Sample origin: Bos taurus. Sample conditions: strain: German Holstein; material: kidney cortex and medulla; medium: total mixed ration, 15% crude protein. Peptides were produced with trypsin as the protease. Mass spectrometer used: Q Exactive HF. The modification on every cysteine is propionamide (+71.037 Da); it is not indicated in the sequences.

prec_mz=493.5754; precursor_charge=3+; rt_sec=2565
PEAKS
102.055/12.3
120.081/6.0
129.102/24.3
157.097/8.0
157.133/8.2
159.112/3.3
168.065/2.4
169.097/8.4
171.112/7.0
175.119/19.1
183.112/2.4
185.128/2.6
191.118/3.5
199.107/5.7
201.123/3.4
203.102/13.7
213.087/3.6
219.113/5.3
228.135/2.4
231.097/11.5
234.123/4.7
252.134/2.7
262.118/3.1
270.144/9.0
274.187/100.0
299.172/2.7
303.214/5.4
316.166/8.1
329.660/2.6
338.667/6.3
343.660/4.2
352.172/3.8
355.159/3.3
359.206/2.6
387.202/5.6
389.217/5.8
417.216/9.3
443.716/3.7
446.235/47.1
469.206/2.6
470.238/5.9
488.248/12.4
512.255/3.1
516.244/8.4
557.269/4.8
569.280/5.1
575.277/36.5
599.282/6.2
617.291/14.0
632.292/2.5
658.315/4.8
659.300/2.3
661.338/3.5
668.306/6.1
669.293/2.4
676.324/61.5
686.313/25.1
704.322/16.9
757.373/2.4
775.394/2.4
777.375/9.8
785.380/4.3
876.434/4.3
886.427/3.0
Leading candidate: TPAFAESVTEGDVR (prob. 99%)
PTMs: none
Molecular formula: C63H99N17O24
Calculated monoisotopic mass: 1477.7049 Da
Explained intensity: 80%
Bond coverage: 12 of 13
Precursor neutral mass: 1477.704 Da
Annotated peaks: y2 274.187, y6 676.324, y4 446.235, y5 575.277, b7-H2O 686.313, y1 175.119, b7 704.322, b6 617.291, int TE-CO 203.102, b5 488.248, imm E 102.055, int TE 231.097, b4 417.216, b3 270.144, int PAFAE 516.244, int PA 169.097, int PAF 316.166, a2 171.112, y6++ 338.667, b6-H2O 599.282, imm F 120.081, b5-H2O 470.238, y3 389.217, b2 199.107, int PAFA 387.202, int AF 219.113, y5-H2O 557.269, y6-H2O 658.315, b8-H2O 785.380, int TE-H2O 213.087, int AF-CO 191.118, int VT 201.123, b9-H2O 886.427, b3-H2O 252.134, y6-H2O++ 329.660, y12-NH3++ 632.292, y7 775.394, int VT-H2O 183.112, y6-NH3 659.300